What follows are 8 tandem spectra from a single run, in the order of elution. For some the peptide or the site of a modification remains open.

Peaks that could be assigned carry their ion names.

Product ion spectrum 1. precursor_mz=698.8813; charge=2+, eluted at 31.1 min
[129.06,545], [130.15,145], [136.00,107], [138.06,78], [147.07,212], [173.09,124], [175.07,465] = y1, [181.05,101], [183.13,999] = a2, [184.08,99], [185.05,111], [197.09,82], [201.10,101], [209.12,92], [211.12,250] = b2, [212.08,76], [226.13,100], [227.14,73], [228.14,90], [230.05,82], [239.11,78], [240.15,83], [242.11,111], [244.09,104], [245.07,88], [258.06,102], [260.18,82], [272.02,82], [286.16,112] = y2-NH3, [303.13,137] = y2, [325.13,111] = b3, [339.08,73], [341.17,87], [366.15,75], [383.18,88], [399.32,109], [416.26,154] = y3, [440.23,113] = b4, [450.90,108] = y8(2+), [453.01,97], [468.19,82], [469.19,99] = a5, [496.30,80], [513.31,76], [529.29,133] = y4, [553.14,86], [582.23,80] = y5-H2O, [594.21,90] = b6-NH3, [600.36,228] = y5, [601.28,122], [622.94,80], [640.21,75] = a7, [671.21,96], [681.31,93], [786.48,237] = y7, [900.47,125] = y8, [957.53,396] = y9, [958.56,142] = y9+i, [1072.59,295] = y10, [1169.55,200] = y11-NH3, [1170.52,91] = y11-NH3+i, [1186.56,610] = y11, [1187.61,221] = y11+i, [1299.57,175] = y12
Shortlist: {"PINDGNGEAILKR": "99%"}
Modified residues: none | Chemical formula: C59H101N19O20 | Protein match: Complement C3 (C3, Q2UVX4) | Protein positions: 291-303 | Order taken from the database: G7-E8

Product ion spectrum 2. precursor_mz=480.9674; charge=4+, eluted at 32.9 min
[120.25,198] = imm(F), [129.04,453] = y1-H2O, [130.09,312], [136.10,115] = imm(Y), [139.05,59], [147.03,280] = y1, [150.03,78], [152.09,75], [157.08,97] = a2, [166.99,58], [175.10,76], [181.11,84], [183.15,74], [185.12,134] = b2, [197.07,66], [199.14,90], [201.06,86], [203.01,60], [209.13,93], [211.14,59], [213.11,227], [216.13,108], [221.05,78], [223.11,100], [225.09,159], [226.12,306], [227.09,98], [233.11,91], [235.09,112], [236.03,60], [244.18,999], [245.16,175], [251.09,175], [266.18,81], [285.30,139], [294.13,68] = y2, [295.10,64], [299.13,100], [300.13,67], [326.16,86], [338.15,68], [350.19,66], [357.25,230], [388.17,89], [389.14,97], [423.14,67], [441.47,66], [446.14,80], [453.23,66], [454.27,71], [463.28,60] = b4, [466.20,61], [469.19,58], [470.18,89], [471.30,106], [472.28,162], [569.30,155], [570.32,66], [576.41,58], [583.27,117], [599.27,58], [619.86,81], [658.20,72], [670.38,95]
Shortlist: {"ALYDYDGQEQDELSFK": "45%", "none of these": "55%"}

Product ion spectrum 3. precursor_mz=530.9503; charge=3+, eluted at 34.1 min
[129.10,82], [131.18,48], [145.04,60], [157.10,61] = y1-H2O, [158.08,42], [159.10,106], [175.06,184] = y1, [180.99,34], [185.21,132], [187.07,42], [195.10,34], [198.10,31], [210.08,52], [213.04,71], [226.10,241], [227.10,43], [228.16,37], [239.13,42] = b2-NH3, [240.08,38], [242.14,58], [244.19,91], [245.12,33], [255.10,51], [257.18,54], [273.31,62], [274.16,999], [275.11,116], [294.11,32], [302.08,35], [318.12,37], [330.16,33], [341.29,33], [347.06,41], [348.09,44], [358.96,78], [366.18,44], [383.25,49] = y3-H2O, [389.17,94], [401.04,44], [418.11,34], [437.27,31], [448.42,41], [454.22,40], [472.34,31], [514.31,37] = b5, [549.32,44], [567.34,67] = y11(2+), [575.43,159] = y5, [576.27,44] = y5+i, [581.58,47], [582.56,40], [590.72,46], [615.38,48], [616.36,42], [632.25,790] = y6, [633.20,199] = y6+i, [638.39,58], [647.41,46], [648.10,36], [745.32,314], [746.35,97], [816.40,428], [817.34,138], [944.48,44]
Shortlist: {"RVNSGDTEVGSSLLR at M+1": "90%"}
Modified residues: none | Chemical formula: C64H112N22O25 | Protein match: E3 ubiquitin-protein ligase MYCBP2 (MYCBP2, O75592) | Protein positions: 3502-3516 | Order taken from the database: R1-S4, D6-V9, S11-L14

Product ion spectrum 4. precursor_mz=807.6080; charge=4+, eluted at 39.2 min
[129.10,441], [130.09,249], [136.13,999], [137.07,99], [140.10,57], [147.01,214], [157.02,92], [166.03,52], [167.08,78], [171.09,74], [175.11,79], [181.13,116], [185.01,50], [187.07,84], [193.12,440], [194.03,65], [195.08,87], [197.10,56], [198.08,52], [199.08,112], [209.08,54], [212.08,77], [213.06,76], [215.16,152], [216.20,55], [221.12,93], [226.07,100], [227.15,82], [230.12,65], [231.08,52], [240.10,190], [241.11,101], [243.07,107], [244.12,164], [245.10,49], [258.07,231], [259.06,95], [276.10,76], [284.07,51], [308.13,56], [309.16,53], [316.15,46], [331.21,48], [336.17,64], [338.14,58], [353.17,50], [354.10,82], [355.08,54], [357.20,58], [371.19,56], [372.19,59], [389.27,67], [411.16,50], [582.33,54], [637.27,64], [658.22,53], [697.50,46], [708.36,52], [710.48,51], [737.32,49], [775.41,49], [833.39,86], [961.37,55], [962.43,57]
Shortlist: no confident match

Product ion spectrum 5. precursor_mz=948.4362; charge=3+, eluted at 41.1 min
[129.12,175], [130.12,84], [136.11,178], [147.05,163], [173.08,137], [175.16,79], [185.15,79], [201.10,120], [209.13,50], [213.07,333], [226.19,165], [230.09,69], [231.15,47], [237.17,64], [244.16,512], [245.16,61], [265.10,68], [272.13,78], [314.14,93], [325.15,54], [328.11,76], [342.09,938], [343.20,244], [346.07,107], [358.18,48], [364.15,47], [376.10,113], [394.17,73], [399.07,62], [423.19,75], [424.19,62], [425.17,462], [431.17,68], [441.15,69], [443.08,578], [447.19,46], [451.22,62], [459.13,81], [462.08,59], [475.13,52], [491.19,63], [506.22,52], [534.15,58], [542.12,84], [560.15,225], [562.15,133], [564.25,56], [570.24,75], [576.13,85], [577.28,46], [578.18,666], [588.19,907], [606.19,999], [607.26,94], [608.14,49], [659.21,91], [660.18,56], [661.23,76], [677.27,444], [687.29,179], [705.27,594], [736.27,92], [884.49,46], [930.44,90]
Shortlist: unidentified

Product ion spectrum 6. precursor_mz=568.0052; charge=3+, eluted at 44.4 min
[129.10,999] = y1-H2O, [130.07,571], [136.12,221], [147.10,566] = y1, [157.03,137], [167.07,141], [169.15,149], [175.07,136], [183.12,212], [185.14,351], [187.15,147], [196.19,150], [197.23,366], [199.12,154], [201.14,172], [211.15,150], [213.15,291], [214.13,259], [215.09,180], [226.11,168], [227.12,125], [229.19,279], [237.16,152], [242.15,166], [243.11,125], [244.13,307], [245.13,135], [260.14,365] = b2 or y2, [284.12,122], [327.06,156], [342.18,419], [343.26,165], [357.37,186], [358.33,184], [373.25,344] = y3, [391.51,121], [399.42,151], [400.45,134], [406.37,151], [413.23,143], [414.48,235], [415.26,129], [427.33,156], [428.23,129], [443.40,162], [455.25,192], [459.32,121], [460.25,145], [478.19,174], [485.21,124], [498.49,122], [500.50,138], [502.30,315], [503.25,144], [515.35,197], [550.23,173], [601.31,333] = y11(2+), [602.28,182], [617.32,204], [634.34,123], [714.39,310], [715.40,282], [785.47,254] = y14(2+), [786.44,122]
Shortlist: {"MQLKVDVESGKLIIK at M+1": "70%", "KTKSIAEELELSILK": "15%", "none of these": "15%"}
Different peptides fit this precursor.

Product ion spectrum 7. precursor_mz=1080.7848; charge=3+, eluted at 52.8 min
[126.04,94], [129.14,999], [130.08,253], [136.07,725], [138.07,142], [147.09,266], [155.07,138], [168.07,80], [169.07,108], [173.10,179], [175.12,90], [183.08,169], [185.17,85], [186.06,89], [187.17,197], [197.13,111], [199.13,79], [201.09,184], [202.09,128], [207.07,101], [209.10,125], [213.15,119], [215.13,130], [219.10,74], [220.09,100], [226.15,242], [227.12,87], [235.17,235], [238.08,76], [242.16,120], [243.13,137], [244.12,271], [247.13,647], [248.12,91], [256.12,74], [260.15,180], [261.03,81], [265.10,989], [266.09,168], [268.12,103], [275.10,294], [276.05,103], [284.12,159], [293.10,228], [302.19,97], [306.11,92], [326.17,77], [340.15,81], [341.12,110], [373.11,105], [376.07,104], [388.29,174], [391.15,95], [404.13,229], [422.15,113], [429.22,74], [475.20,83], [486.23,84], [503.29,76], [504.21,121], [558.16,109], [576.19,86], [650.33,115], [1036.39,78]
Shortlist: unidentified

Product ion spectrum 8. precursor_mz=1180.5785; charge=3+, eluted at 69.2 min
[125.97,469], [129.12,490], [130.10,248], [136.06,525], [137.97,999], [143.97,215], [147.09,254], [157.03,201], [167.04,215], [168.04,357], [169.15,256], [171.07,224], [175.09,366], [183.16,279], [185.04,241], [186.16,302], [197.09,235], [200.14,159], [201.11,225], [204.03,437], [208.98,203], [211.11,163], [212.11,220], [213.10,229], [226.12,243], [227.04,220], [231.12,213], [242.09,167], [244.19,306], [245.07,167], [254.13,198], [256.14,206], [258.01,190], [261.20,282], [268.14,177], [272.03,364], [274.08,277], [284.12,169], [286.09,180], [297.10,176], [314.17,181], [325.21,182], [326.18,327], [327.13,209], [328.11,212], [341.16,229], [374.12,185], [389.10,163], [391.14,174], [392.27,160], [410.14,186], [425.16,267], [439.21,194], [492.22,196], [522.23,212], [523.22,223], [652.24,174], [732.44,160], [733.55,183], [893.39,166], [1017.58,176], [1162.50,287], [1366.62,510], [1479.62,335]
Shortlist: no reliable match

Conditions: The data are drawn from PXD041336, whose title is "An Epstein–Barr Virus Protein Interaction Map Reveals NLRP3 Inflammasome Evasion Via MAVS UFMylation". Biological source: Homo sapiens. Sample conditions: strain: P3HR-1 ZHT/RHT (Burkitt lymphoma B cell line, type II EBV); material: cells; genotype: doxycycline-inducible HA-tagged EBV ORF; treatment: lytic induction (4-hydroxytamoxifen 400 nM and sodium butyrate 500 µM) plus doxycycline 5 µg/ml bait induction; time: 24 h lytic induction, 15 h doxycycline; medium: RPMI-1640 with 10% FBS; extract: anti-HA affinity purification, HA peptide elution. Digestion: trypsin. Instrument used: Orbitrap Fusion Lumos. Fragmentation used: HCD. Low-resolution MS/MS; allow 0.5 m/z on fragment masses.